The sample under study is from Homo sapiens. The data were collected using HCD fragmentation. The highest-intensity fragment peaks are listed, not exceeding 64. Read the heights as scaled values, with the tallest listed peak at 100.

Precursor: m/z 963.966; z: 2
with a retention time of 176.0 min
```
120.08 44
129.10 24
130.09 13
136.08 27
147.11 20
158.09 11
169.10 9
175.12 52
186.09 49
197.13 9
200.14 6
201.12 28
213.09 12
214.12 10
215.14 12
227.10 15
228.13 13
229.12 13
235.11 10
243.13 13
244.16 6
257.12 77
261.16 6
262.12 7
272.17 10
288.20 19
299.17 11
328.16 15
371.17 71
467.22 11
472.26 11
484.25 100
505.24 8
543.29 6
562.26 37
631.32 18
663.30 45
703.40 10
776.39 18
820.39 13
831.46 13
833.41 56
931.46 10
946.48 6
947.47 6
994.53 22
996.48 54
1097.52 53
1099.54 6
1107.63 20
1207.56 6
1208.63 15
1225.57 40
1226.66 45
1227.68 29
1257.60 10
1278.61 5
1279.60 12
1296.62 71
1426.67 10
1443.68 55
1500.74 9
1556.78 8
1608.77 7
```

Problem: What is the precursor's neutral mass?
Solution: From (m/z − 1.00728) × 2 we get 1925.917 Da.

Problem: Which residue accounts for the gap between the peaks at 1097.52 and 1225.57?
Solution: The gap is 128.05, which matches glutamine (Q), residue mass 128.06.

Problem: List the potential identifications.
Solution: (carb)-AAANLFAQTYGLTGSQDR (confidence 0.99)

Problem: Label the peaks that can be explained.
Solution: y1 +R = 175.12, y4 +SQD = 505.24, y5 +G = 562.26, y6 +T = 663.30, y7 +L = 776.39, y8 +G = 833.41, y9 +Y = 996.48, y10 +T = 1097.52, y11 +Q = 1225.57, y12 +A = 1296.62, y13 +F = 1443.68, b2 +(carb)-AA = 186.09, b3 +A = 257.12, b4 +N = 371.17, b5 +L = 484.25, b6 +F = 631.32, b9 +AQT = 931.46, y11-H2O = 1207.56, y12-H2O = 1278.61, y12-NH3 = 1279.60, b5-NH3 = 467.22, a2 = 158.09, internal-LT-H2O = 197.13, internal-NL-CO = 200.14, internal-LT = 215.14, internal-NL = 228.13, internal-LF = 261.16, internal-ANL = 299.17, Imm-F = 120.08, Imm-Y = 136.08

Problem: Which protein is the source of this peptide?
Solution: Ubiquitin-like modifier-activating enzyme 1 (UBA1, P22314), residues 767 to 784.